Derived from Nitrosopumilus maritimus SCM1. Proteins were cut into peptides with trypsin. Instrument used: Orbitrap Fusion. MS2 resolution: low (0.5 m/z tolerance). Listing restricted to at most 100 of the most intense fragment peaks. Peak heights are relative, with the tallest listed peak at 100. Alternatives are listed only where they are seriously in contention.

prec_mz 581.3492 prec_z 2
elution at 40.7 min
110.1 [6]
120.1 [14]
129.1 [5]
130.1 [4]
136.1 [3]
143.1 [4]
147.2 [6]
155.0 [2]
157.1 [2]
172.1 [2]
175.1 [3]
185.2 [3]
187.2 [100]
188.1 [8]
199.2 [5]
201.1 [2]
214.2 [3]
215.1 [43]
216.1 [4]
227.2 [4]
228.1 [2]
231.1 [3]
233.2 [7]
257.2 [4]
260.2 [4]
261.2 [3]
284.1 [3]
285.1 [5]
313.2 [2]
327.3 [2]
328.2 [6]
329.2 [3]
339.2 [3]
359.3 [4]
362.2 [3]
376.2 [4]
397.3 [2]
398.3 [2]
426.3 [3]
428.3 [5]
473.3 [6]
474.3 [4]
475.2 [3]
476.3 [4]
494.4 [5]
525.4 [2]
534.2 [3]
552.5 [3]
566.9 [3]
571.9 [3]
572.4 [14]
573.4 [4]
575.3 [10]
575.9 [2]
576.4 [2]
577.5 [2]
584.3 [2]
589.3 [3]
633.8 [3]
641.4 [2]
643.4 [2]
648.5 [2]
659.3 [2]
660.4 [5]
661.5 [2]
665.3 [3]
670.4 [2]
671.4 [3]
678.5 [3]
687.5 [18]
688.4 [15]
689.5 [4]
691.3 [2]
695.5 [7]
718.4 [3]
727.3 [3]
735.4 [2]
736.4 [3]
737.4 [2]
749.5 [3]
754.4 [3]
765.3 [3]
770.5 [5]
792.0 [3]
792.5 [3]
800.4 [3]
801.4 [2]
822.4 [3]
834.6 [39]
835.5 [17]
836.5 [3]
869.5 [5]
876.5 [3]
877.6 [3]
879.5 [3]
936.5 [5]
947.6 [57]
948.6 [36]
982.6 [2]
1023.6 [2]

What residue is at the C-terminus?
Residue: lysine (K).

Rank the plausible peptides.
* TILFDVNVLK [near certain, 99%]

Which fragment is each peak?
187.2 = a2; 947.6 = y8; 215.1 = b2; 834.6 = y7; 948.6 = y8 iso1; 687.5 = y6; 835.5 = y7 iso1; 120.1 = imm F; 328.2 = b3; 147.2 = y1; 473.3 = y4; 129.1 = y1-18; 260.2 = y2; 359.3 = y3; 671.4 = b6-18; 670.4 = y6-17

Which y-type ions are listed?
y1, y2, y3, y4, y6, y7 and y8.

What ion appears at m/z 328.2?
The ion at m/z 328.2 is b3, corresponding to the first 3 residues (TIL), charge 1+.